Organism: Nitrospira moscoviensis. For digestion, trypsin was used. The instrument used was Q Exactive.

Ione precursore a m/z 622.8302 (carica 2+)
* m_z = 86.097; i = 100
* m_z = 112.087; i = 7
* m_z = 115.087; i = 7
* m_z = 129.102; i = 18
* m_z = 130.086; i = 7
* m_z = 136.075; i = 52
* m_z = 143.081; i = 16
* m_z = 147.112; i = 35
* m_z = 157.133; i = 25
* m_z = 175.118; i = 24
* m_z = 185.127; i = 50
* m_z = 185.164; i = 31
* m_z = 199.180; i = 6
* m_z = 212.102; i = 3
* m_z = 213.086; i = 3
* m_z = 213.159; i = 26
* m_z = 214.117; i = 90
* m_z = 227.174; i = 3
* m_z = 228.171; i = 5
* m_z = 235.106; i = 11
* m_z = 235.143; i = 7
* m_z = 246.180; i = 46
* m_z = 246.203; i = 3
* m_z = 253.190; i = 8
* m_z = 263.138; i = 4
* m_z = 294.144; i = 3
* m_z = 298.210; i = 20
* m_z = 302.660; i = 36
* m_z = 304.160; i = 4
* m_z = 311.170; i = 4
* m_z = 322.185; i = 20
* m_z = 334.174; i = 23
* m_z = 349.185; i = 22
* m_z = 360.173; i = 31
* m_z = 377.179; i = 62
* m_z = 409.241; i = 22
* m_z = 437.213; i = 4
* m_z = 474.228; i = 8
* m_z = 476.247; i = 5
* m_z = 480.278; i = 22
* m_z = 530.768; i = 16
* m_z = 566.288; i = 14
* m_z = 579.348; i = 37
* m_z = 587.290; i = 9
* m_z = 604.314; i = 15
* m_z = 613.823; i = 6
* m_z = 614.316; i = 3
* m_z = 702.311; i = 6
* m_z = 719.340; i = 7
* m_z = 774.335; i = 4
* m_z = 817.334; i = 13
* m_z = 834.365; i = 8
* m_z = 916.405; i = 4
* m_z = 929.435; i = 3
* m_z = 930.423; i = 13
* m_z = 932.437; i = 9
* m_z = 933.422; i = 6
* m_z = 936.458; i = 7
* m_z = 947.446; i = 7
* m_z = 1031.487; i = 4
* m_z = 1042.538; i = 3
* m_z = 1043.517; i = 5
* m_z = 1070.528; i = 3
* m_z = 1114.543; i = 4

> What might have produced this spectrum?
IAIIDDSGRER
Match confidence: confident

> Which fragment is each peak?
y1 (175.118) | y2 (304.160) | y5 (604.314) | y5²⁺ (302.660) | y6 (719.340) | y6²⁺ (360.173) | y7 (834.365) | y8 (947.446) | y8²⁺ (474.228) | y9²⁺ (530.768) | y10²⁺ (566.288) | b2 (185.127) | b3 (298.210) | y5-NH3 (587.290) | y5-NH3²⁺ (294.144) | y6-NH3 (702.311) | y7-NH3 (817.334) | y8-H2O (929.435) | y8-NH3 (930.423) | y10-NH3 (1114.543) | a2 (157.133) | parent-H2O²⁺ (613.823) | parent-NH3²⁺ (614.316) | int(II-CO) (199.180) | int(II) (227.174) | Imm-L/I (86.097) | Imm-R-NH3 (112.087)

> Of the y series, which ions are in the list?
y1, y2, y5, y6, y7, y8, y9 and y10.

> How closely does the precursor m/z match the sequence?
The error is -5.0 ppm relative to the theoretical m/z of 622.8333.